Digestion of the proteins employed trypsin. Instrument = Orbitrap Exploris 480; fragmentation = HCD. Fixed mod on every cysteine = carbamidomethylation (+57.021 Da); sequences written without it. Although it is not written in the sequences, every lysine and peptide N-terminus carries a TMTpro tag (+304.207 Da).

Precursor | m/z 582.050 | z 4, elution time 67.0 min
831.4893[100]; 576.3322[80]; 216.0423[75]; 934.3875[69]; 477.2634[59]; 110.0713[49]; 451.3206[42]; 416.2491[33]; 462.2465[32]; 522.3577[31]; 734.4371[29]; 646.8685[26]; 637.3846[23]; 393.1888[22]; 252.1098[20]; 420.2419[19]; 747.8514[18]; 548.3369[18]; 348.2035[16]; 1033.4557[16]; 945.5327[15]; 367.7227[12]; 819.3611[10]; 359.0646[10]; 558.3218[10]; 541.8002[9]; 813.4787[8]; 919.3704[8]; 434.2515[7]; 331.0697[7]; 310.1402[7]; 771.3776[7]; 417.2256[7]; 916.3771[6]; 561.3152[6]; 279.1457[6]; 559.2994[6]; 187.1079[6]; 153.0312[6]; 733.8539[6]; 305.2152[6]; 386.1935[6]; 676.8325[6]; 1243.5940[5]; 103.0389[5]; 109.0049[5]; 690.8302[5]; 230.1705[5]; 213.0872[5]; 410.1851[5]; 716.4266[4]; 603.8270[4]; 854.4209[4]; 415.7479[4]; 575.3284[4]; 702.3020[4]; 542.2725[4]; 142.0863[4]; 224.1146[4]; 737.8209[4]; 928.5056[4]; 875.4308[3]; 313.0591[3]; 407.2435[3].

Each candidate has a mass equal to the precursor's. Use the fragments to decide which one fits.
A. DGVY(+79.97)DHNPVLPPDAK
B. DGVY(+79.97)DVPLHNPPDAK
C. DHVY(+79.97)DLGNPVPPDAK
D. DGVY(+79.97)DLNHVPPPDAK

B - DGVY(+79.97)DVPLHNPPDAK.

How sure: 99%
Fragment assignments: 110.0713 imm H, 213.0872 int. PD, 216.0423 imm Y(ph), 224.1146 int. HN-CO, 252.1098 int. HN, 305.2152 cleaved tag, 310.1402 int. PPD, 331.0697 int. Y(+79.97)D-CO, 348.2035 int. PLH, 359.0646 int. Y(+79.97)D, 367.7227 y4²⁺, 407.2435 y5-H2O²⁺, 416.2491 y5²⁺, 420.2419 b1, 451.3206 y1, 462.2465 int. PLHN, 477.2634 b2, 522.3577 y2, 541.8002 y7²⁺, 548.3369 a3, 558.3218 b3-H2O, 559.2994 int. PLHNP, 576.3322 b3, 637.3846 y3, 646.8685 y9²⁺, 690.8302 b9²⁺, 716.4266 y4-H2O, 734.4371 y4, 747.8514 b10²⁺, 813.4787 y5-H2O, 819.3611 b4, 831.4893 y5, 875.4308 y12²⁺, 916.3771 b5-H2O, 928.5056 y6-NH3, 934.3875 b5, 945.5327 y6, 1033.4557 b6, 1243.5940 b8